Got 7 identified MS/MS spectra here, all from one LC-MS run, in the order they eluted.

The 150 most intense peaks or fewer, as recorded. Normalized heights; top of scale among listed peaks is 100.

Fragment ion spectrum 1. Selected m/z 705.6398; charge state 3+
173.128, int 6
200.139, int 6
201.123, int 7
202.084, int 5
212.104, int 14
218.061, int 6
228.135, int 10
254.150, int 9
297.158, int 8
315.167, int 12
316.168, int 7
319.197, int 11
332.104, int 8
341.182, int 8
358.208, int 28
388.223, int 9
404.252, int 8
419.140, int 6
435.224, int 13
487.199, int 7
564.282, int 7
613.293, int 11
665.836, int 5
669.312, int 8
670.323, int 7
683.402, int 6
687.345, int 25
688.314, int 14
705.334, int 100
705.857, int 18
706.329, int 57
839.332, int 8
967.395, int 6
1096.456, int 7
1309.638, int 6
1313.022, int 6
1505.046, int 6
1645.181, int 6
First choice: C[+57.0215]GNSIVEEKEQC[+57.0215]DC[+57.0215]GSIK picked at isotope +2
Confidence: 90%
Not ruled out: nothing close
Explained intensity: 11% | Measured neutral mass: 2113.898 Da (M+2 peak)
Interpreted peaks:
404.252: y(4)
564.282: y(5) +C[+57.0215]
839.332: y(7) +C[+57.0215]D
967.395: y(8) +Q
1096.456: y(9) +E
218.061: b(2) +C[+57.0215]G
332.104: b(3) +N
419.140: b(4) +S

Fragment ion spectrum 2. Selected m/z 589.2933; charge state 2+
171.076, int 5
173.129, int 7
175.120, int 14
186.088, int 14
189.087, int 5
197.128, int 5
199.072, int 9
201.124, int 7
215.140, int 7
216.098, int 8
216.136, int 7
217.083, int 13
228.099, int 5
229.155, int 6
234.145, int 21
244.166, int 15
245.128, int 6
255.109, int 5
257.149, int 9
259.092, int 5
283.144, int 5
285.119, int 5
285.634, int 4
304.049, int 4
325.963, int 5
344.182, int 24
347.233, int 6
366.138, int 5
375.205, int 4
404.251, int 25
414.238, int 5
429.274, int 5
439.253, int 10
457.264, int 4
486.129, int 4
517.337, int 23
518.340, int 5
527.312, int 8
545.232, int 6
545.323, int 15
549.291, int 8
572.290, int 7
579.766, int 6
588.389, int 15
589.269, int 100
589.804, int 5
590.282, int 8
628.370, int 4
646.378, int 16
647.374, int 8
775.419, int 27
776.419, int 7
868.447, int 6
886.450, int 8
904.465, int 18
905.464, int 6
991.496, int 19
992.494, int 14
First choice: GGASEEEIGLSK picked at isotope +1
Confidence: 99%
Not ruled out: nothing close
Explained intensity: 44% | Protein match: Carboxylic ester hydrolase (CES1, M3XWE4) | Protein positions: 482-493 | Measured neutral mass: 1176.572 Da (M+1 peak)
Interpreted peaks:
234.145: y(2) +SK
347.233: y(3) +L
404.251: y(4) +G
517.337: y(5) +I
646.378: y(6) +E
775.419: y(7) +E
904.465: y(8) +E
991.496: y(9) +S
186.088: b(3) +GGA
216.136: y(2)-H2O
628.370: y(6)-H2O
886.450: y(8)-H2O
255.109: b(4)-H2O
173.129: LS-CO internal
189.087: SE-CO internal
199.072: SE-H2O internal
201.124: LS internal
216.098: GAS internal
217.083: SE internal
259.092: EE internal
518.340: y(5) iso1
776.419: y(7) iso1
905.464: y(8) iso1
992.494: y(9) iso1

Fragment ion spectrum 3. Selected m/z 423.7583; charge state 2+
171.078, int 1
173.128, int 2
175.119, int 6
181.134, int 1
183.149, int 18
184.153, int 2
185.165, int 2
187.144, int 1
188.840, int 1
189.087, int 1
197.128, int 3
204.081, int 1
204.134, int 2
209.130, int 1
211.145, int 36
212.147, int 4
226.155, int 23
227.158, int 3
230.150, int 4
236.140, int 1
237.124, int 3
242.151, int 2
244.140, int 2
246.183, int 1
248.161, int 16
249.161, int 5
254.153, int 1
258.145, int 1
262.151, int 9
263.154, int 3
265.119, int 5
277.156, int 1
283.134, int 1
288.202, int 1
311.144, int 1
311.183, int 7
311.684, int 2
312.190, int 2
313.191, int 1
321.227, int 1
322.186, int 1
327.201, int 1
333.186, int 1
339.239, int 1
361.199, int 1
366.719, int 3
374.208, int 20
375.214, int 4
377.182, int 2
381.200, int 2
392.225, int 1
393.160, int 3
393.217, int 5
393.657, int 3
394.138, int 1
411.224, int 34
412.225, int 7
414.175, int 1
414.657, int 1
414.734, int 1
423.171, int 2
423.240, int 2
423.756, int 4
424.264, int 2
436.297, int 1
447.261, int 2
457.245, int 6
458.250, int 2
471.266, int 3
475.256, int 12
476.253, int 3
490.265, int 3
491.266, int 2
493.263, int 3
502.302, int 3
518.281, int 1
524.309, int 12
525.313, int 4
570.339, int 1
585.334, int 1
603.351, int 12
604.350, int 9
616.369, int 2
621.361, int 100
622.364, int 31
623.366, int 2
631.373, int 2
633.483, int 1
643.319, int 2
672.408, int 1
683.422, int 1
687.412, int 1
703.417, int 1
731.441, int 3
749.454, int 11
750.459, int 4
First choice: PKPLYTK
Confidence: 98%
Not ruled out: nothing close
Explained intensity: 78% | Measured neutral mass: 845.502 Da
Interpreted peaks:
248.161: y(2) +TK
411.224: y(3) +Y
524.309: y(4) +L
621.361: y(5) +P
311.183: y(5)++
749.454: y(6) +K
226.155: b(2) +PK
436.297: b(4) +PL
230.150: y(2)-H2O
393.217: y(3)-H2O
603.351: y(5)-H2O
731.441: y(6)-H2O
366.719: y(6)-NH3++
209.130: b(2)-NH3
423.756: p++
183.149: PL-CO internal
211.145: PL internal
237.124: YT-CO internal
249.161: LY-CO internal
265.119: YT internal
277.156: LY internal
339.239: KPL internal
374.208: PLY internal
475.256: PLYT internal
502.302: KPLY internal
184.153: PL-CO internal iso1
212.147: PL internal iso1
227.158: b(2) iso1
311.684: y(5)++ iso1
375.214: PLY internal iso1
412.225: y(3) iso1
525.313: y(4) iso1
604.350: y(5)-H2O iso1
622.364: y(5) iso1
623.366: y(5) iso2
750.459: y(6) iso1

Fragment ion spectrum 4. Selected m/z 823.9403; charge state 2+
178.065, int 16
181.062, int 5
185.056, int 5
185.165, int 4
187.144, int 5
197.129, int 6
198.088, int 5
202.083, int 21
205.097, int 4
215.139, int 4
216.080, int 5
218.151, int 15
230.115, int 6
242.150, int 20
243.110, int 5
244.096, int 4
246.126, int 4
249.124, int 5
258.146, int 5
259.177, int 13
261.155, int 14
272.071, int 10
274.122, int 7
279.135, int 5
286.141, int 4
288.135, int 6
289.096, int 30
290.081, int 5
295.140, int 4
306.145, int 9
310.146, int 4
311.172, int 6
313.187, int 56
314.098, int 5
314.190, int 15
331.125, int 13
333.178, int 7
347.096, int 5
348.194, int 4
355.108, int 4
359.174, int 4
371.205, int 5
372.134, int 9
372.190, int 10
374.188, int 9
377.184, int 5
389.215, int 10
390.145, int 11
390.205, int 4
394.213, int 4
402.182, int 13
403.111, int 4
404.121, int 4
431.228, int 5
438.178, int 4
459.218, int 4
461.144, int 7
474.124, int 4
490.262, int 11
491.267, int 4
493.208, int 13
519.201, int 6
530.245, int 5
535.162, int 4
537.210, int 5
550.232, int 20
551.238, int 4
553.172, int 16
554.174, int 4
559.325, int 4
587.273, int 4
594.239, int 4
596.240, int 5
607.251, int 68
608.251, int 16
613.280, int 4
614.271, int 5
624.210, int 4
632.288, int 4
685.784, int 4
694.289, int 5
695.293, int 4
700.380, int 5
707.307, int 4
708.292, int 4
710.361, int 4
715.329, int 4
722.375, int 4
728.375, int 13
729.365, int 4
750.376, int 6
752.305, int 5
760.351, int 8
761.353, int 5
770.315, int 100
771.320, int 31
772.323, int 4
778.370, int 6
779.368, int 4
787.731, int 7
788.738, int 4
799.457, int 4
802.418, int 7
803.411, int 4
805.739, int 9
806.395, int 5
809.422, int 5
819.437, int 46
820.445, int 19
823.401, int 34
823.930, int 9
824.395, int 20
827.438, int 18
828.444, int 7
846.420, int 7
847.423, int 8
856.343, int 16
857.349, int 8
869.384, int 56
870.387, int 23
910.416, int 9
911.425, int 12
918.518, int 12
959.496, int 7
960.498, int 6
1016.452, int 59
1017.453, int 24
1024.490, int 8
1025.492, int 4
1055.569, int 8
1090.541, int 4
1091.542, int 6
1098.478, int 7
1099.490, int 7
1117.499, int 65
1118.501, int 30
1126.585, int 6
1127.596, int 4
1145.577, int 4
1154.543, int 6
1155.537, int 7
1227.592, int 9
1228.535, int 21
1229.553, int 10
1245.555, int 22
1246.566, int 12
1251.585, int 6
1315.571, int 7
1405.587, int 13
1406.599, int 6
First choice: FGTITAHVPYGINQK picked at isotope +1
Confidence: 90%
Not ruled out: nothing close
Explained intensity: 13% | Protein match: 5'-nucleotidase, cytosolic IB (NT5C1B, M3YQF0) | Protein positions: 616-630 | Measured neutral mass: 1645.866 Da (M+1 peak)
Interpreted peaks:
389.215: y(3) +NQK
559.325: y(5) +GI
722.375: y(6) +Y
819.437: y(7) +P
918.518: y(8) +V
1055.569: y(9) +H
1126.585: y(10) +A
205.097: b(2) +FG
306.145: b(3) +T
728.375: b(7)
827.438: b(8) +V
750.376: b(14)++
258.146: y(2)-NH3
371.205: y(3)-H2O
372.190: y(3)-NH3
802.418: y(7)-NH3
288.135: b(3)-H2O
710.361: b(7)-H2O
809.422: b(8)-H2O
700.380: a(7)
820.445: y(7) iso1
828.444: b(8) iso1
1127.596: y(10) iso1

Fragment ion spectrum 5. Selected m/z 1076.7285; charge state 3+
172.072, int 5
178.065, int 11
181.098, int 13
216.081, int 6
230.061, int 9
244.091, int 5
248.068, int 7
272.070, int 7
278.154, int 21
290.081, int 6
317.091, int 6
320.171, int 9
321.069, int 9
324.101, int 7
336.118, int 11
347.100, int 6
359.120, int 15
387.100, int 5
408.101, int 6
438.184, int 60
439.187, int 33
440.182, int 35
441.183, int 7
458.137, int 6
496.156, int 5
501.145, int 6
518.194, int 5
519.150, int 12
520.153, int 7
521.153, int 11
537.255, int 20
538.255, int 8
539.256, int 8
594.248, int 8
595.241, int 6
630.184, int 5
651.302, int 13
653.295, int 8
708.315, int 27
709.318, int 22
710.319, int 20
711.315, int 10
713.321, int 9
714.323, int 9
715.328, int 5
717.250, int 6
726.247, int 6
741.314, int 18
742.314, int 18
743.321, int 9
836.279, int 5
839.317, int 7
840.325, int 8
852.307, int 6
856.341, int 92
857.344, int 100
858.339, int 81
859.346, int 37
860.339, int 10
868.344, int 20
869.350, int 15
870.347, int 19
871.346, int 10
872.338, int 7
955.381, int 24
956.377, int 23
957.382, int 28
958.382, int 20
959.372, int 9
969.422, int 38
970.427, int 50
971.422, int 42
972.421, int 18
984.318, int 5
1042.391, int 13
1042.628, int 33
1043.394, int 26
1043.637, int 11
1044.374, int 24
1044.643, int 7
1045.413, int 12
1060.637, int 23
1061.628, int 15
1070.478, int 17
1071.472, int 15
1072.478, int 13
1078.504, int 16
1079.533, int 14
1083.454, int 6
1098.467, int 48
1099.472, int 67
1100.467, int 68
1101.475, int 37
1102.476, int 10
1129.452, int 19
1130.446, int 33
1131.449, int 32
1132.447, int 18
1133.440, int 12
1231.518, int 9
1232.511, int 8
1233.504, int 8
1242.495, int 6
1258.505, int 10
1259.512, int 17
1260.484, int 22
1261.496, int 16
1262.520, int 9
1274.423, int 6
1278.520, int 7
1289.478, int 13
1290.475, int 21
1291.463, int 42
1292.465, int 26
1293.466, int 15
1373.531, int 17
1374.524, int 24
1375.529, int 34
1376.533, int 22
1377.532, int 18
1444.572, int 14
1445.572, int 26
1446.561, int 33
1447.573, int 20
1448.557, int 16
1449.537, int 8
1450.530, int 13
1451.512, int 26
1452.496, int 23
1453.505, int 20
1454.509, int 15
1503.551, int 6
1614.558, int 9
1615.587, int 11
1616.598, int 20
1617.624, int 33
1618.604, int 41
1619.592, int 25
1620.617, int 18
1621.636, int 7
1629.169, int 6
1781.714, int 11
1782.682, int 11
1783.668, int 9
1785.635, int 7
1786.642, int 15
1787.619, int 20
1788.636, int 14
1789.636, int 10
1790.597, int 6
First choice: RYC[+57.0215]NFDIEC[+57.0215]N[+0.9840]AGDYC[+57.0215]C[+57.0215]SSSC[+57.0215]GNVC[+57.0215]MK
Confidence: 99%
Not ruled out: nothing close
Explained intensity: 39% | Measured neutral mass: 3227.164 Da
Interpreted peaks:
278.154: y(2) +MK
438.184: y(3) +C[+57.0215]
537.255: y(4) +V
651.302: y(5) +N
708.315: y(6) +G
868.344: y(7) +C[+57.0215]
955.381: y(8) +S
1042.391: y(9) +S
1129.452: y(10) +S
1289.478: y(11) +C[+57.0215]
320.171: b(2) +RY
594.248: b(4) +C[+57.0215]N
741.314: b(5) +F
856.341: b(6) +D
969.422: b(7) +I
1098.467: b(8) +E
1258.505: b(9) +C[+57.0215]
1373.531: b(10) +N[+0.9840]
1444.572: b(11) +A
1616.598: b(13) +GD
839.317: b(6)-NH3
713.321: a(5)
1070.478: a(8)
244.091: N[+0.9840]AG internal
336.118: GDY internal
347.100: C[+57.0215]N[+0.9840]A internal
359.120: N[+0.9840]AGD internal
408.101: C[+57.0215]C[+57.0215]S internal
518.194: DIEC[+57.0215] internal
439.187: y(3) iso1
538.255: y(4) iso1
709.318: y(6) iso1
710.319: y(6) iso2
857.344: b(6) iso1
858.339: b(6) iso2
859.346: b(6) iso3
869.350: y(7) iso1
956.377: y(8) iso1
957.382: y(8) iso2
958.382: y(8) iso3
1374.524: b(10) iso1
1375.529: b(10) iso2
1376.533: b(10) iso3

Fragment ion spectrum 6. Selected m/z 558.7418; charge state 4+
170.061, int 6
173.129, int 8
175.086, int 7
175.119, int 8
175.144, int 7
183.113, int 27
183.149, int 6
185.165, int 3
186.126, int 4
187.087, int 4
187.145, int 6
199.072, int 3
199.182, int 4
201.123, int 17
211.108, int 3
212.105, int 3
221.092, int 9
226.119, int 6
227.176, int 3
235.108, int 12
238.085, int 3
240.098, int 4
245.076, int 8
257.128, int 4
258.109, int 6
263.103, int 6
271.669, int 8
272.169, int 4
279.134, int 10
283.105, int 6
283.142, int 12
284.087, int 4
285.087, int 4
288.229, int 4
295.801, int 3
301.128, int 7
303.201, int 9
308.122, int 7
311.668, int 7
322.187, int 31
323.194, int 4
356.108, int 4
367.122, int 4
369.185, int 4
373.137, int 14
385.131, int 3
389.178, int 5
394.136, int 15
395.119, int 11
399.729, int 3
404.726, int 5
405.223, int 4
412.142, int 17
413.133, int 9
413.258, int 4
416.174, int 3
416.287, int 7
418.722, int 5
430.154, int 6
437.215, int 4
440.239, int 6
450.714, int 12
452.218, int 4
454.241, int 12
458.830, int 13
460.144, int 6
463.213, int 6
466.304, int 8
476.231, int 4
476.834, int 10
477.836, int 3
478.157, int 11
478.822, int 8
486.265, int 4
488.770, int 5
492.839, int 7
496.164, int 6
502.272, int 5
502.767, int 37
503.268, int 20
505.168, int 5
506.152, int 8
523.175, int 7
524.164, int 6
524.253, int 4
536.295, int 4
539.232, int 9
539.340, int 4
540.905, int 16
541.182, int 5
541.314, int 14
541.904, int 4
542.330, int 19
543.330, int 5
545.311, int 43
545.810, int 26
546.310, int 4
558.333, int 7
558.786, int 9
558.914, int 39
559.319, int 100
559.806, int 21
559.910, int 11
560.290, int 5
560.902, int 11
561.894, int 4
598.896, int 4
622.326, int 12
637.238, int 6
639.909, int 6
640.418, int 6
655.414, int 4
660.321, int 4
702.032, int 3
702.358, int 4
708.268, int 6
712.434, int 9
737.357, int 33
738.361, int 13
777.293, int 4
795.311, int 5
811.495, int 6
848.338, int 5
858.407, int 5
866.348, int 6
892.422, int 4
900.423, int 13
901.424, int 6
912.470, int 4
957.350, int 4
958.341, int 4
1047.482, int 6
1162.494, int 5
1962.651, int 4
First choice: EVEC[+57.0215]HASAWDFYN[+0.9840]GKDFR
Confidence: 90%
Not ruled out: nothing close
Explained intensity: 17% | Measured neutral mass: 2230.938 Da
Interpreted peaks:
175.119: y(1) +R
322.187: y(2) +F
437.215: y(3) +D
622.326: y(5) +GK
311.668: y(5)++
737.357: y(6) +N[+0.9840]
369.185: y(6)++
900.423: y(7) +Y
450.714: y(7)++
1047.482: y(8) +F
524.253: y(8)++
211.108: b(2)-H2O
637.238: b(5)-H2O
708.268: b(6)-H2O
795.311: b(7)-H2O
866.348: b(8)-H2O
201.123: a(2)
416.174: N[+0.9840]GKD internal
738.361: y(6) iso1
901.424: y(7) iso1

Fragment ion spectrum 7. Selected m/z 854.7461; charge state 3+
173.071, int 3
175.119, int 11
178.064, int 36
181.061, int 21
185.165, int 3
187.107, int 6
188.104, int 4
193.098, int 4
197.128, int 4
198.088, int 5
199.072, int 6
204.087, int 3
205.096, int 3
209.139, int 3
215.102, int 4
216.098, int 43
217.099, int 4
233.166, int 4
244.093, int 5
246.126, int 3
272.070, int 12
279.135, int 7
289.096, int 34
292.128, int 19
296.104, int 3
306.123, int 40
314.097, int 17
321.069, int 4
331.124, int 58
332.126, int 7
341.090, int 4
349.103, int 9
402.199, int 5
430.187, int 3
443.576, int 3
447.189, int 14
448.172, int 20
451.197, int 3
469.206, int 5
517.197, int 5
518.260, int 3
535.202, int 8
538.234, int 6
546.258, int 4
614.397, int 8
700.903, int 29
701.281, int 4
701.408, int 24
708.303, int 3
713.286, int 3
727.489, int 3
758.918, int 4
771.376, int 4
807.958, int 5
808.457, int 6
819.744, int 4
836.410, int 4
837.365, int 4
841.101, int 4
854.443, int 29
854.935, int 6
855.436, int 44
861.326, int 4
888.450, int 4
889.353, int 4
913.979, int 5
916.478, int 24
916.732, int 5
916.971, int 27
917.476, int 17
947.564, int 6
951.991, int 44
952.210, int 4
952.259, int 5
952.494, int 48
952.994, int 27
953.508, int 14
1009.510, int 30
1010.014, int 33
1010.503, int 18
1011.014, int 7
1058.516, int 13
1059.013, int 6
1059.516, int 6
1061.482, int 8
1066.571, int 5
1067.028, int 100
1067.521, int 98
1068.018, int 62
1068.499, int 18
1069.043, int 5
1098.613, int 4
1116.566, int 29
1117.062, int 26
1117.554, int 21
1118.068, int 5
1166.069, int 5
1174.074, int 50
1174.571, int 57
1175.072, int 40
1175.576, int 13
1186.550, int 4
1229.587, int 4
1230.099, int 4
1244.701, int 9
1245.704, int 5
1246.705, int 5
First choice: SQDVN[+0.9840]DAGC[+57.0215]VDRPAEGYLAVAVVR
Confidence: 99%
Not ruled out: nothing close
Explained intensity: 65% | Protein match: Lactotransferrin (LTF, M3YUR9) | Protein positions: 439-462 | Measured neutral mass: 2561.216 Da
Interpreted peaks:
175.119: y(1) +R
614.397: y(6)
727.489: y(7) +L
947.564: y(9) +GY
1244.701: y(12) +PAE
700.903: y(13)++ +R
807.958: y(15)++ +VD
916.478: y(17)++ +GC[+57.0215]
951.991: y(18)++ +A
1009.510: y(19)++ +D
1067.028: y(20)++ +N[+0.9840]
1116.566: y(21)++ +V
1174.074: y(22)++ +D
216.098: b(2) +SQ
331.124: b(3) +D
430.187: b(4) +V
708.303: b(13)++
1058.516: y(20)-NH3++
1229.587: y(23)-NH3++
198.088: b(2)-H2O
199.072: b(2)-NH3
314.097: b(3)-NH3
713.286: b(7)-H2O
188.104: a(2)
402.199: a(4)
187.107: DV-CO internal
215.102: DV internal
244.093: QD internal
289.096: AGC[+57.0215] internal
217.099: b(2) iso1
332.126: b(3) iso1
701.408: y(13)++ iso1
808.457: y(15)++ iso1
952.494: y(18)++ iso1
952.994: y(18)++ iso2
1010.014: y(19)++ iso1
1059.013: y(20)-NH3++ iso1
1059.516: y(20)-NH3++ iso2
1067.521: y(20)++ iso1
1068.018: y(20)++ iso2
1117.062: y(21)++ iso1
1174.571: y(22)++ iso1
1175.072: y(22)++ iso2
1175.576: y(22)++ iso3
1230.099: y(23)-NH3++ iso1
1245.704: y(12) iso1
1246.705: y(12) iso2

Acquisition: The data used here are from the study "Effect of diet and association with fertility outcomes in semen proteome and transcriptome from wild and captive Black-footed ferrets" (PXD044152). The material is from Mustela nigripes. Semen pellets lysed in RIPA buffer with protease/phosphatase inhibitors; S-Trap tryptic digestion; C18 nanoLC (60 min) on Orbitrap Exploris 480, data-dependent top-30 HCD acquisition; label-free quantification with MSFragger/IonQuant. Digestion protease: trypsin.